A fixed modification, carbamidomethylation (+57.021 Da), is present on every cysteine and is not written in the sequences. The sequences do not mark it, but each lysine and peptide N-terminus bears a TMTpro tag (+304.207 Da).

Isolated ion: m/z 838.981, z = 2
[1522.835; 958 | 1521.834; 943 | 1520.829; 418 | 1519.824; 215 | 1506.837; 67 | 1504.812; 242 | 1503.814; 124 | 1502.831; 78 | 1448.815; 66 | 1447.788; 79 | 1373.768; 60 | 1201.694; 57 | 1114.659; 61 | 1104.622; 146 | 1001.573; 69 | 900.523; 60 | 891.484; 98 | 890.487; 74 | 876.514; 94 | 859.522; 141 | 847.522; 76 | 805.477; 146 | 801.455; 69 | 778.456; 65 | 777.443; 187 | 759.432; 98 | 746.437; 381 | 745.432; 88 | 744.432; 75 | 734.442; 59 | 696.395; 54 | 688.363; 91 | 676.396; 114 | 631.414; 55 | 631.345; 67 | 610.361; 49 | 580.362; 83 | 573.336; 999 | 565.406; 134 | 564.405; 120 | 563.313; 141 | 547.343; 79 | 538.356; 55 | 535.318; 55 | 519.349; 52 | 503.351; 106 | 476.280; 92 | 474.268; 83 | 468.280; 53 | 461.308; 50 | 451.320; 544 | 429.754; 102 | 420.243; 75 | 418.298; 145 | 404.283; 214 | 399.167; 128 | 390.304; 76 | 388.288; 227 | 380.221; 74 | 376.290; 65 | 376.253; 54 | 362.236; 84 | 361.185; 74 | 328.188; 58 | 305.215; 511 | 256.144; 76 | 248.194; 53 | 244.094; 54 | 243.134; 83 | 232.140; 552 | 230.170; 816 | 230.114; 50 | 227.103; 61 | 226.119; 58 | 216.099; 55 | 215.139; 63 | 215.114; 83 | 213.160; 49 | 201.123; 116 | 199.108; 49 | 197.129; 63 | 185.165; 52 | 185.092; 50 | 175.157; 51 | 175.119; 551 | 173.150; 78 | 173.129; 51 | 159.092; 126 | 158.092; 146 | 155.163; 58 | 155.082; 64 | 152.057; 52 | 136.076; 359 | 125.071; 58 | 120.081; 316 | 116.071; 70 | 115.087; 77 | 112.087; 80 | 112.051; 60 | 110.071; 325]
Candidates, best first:
1) GNSLTVLDVLEGR: secure
Formula: C66[13C]7H126N18[15N]2O24; Matched intensity: 31%; Cleavages seen: 12 of 12; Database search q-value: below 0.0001; From protein: von Willebrand factor A domain-containing protein 8 (VWA8, A3KMH1); Taxon: Homo sapiens; Precursor neutral mass: 1675.947 Da; Stretches of unproven order: none
Fragment assignments:
m/z 112.087: immonium R-NH3
m/z 158.092: y1-NH3
m/z 175.119: y1
m/z 215.114: y2-NH3
m/z 232.140: y2
m/z 305.215: tag ion
m/z 328.188: int VLD
m/z 361.185: y3
m/z 362.236: b1
m/z 474.268: y4
m/z 476.280: b2
m/z 535.318: a3
m/z 563.313: b3
m/z 573.336: y5
m/z 676.396: b4
m/z 688.363: y6
m/z 759.432: b5-H2O
m/z 777.443: b5
m/z 801.455: y7
m/z 876.514: b6
m/z 900.523: y8
m/z 1001.573: y9
m/z 1104.622: b8
m/z 1114.659: y10
m/z 1201.694: y11
m/z 1502.831: b12

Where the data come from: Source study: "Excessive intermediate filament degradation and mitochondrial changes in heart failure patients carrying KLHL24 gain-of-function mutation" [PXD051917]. Sample from Homo sapiens. Protein cleavage by trypsin. MS/MS on Orbitrap Exploris 480, fragmentation by HCD.